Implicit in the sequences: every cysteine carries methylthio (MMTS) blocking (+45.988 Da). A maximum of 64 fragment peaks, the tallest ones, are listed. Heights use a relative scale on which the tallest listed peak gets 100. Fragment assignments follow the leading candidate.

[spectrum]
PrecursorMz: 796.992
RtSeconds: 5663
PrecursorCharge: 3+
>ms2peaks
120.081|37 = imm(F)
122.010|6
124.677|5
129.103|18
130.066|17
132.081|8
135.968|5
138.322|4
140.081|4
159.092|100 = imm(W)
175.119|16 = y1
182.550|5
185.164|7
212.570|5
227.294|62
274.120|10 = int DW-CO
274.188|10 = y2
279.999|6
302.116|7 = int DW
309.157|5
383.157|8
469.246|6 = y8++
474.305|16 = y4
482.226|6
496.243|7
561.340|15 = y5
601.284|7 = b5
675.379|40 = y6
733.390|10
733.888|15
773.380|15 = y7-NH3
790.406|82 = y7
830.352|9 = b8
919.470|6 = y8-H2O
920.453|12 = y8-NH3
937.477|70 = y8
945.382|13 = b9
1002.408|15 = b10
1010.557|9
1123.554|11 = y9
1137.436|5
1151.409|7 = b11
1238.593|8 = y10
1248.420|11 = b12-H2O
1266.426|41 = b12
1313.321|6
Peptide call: KVEEDGGDDGCDWFDNSSLVR - firm
PTMs: only the fixed ones
Elemental formula: C98H145N27O39S2
Calculated monoisotopic mass: 2387.9634 Da
Cleavages seen: 13 of 20
Observed mass: 2387.954 Da
Residues whose order the peaks leave open: K1-D5, G6-D8, S18-L19

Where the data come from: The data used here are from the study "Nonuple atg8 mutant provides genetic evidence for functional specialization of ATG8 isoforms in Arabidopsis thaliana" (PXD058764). The specimen is from Arabidopsis thaliana. Sample details: strain: Col-0; material: seedlings, 7-day-old; extract: streptavidin pull-down of biotinylated proteins, on-bead trypsin digest. The peptides result from digestion with trypsin. How were the spectra acquired? On Orbitrap Exploris 480, using HCD.